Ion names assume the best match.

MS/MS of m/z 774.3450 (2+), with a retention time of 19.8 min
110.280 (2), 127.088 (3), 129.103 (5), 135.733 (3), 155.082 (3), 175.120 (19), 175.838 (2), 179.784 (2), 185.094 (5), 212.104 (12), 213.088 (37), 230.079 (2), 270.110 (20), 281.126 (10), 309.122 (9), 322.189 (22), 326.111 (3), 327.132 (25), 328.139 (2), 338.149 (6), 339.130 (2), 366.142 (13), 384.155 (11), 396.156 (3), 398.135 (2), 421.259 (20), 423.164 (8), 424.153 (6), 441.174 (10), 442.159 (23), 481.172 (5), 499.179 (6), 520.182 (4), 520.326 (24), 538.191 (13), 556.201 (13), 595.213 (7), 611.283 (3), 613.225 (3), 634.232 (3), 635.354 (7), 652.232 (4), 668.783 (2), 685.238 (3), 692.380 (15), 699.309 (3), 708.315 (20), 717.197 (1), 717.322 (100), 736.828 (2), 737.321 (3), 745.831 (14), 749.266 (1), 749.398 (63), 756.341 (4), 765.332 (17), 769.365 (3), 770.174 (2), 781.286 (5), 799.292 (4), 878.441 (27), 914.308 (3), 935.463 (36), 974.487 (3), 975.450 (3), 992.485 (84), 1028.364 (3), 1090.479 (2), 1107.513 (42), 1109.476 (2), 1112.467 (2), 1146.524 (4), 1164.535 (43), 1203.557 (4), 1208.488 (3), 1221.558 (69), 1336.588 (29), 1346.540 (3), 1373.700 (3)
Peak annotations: 175.120 = y1 +R, 322.189 = y2 +F, 421.259 = y3 +V, 520.326 = y4 +V, 635.354 = y5 +D, 692.380 = y6 +G, 749.398 = y7 +G, 878.441 = y8 +E, 935.463 = y9 +G, 992.485 = y10 +G, 1107.513 = y11 +D, 1164.535 = y12 +G, 1221.558 = y13 +G, 611.283 = y13++, 1336.588 = y14 +D, 717.322 = y15++ +P, 745.831 = y16++ +G, 212.104 = b3 +GGP, 327.132 = b4 +D, 384.155 = b5 +G, 441.174 = b6 +G, 556.201 = b7 +D, 613.225 = b8 +G, 799.292 = b10 +GE, 1028.364 = b13 +GGD, 975.450 = y10-NH3, 1090.479 = y11-NH3, 1146.524 = y12-H2O, 1203.557 = y13-H2O, 708.315 = y15-H2O++, 736.828 = y16-H2O++, 737.321 = y16-NH3++, 309.122 = b4-H2O, 366.142 = b5-H2O, 423.164 = b6-H2O, 538.191 = b7-H2O, 595.213 = b8-H2O, 652.232 = b9-H2O, 781.286 = b10-H2O, 1208.488 = b15-H2O, 765.332 = parent-H2O++, 127.088 = int. GP-CO, 155.082 = int. GP, 185.094 = int. PD-CO, 213.088 = int. PD, 230.079 = int. DGG, 270.110 = int. GPD, 442.159 = int. PDGGD, 499.179 = int. PDGGDG
Candidate: GGPDGGDGGEGGDVVFR, secure
Molecular formula: C63H94N20O26
Mass error: +6.9 ppm
Share of listed intensity explained: 90%
Source protein: GTPase Obg (obg, A0A4P6HJ29)
Protein positions: 32-48
Measured neutral mass: 1546.675 Da

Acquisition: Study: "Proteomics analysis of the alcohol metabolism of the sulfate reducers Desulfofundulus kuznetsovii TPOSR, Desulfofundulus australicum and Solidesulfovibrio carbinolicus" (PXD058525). Mid-exponential cells pelleted, sonicated, reduced (DTT), urea-denatured, acrylamide-alkylated, protein aggregation capture on magnetic beads, on-bead trypsin digestion, C8 cleanup; label-free nLC-MS/MS on Orbitrap Exploris 480. Sample conditions: material: cells; genotype: wild type; treatment: electron donor: ethanol; dose: 20 mM; medium: sulfate basal medium with cobalt and vitamin B12; time: mid-exponential phase. The proteins underwent trypsin digestion. Which instrument and fragmentation? Orbitrap Exploris 480 and HCD.